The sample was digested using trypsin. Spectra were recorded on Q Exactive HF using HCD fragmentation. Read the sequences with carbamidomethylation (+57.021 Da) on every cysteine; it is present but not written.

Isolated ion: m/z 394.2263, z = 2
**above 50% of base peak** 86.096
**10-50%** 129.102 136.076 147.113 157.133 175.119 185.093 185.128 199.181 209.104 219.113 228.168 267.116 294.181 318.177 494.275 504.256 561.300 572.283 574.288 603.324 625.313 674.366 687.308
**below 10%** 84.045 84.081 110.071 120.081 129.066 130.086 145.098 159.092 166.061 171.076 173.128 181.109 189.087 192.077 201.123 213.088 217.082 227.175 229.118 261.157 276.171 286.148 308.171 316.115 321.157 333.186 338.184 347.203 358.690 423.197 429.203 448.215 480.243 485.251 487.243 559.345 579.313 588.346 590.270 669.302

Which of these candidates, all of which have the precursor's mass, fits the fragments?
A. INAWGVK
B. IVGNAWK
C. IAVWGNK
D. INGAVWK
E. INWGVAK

The answer is C, IAVWGNK.

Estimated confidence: 99%
Fragment ions: 84.081 (immonium K-NH3), 86.096 (immonium L/I), 129.102 (y1-H2O), 130.086 (y1-NH3), 147.113 (y1), 157.133 (a2), 159.092 (immonium W), 185.128 (b2), 261.157 (y2), 318.177 (y3), 504.256 (y4), 603.324 (y5), 674.366 (y6)